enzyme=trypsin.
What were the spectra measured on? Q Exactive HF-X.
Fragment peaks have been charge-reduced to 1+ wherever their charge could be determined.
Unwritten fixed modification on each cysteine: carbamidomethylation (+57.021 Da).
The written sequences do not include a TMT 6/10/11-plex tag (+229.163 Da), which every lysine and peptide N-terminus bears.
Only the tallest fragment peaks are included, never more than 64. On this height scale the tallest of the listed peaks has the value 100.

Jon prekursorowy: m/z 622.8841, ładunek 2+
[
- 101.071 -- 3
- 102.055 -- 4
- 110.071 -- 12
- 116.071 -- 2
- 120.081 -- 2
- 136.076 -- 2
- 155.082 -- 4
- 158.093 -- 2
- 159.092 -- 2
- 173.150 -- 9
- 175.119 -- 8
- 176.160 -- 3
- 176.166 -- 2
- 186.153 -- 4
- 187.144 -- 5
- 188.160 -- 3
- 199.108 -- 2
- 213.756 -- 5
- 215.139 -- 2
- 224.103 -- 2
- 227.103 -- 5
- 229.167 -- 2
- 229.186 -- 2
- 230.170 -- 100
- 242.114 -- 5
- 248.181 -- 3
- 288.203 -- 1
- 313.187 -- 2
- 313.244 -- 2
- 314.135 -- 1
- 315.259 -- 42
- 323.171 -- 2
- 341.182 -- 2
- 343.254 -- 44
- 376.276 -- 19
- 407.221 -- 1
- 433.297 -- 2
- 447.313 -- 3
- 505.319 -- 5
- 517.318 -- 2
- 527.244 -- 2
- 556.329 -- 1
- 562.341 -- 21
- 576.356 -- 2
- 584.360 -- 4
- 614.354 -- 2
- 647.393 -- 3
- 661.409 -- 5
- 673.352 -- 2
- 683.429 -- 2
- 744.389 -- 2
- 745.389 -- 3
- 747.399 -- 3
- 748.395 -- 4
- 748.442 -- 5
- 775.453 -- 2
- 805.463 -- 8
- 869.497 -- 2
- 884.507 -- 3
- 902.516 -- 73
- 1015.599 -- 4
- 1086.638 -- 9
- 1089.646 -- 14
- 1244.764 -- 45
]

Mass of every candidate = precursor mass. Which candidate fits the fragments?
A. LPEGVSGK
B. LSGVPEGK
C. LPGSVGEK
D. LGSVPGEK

Best fit: C
Series b and y, matched ions: 6 for A, 7 for B, 11 for C and 7 for D.

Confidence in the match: secure, 99%
Fragment assignments: 376.28 [y1]; 505.32 [y2]; 562.34 [y3]; 661.41 [y4]; 748.44 [y5]; 805.46 [y6]; 902.52 [y7]; 343.25 [b1]; 584.36 [b4]; 683.43 [b5]; 869.50 [b7]; 884.51 [y7-H2O]; 315.26 [a1]; 1244.76 [prec]; 155.08 [int. PG]; 224.10 [int. PGS-H2O]; 242.11 [int. PGS]; 341.18 [int. PGSV]; 527.24 [int. PGSVGE]; 102.06 [imm(E)]; 230.17 [whole tag]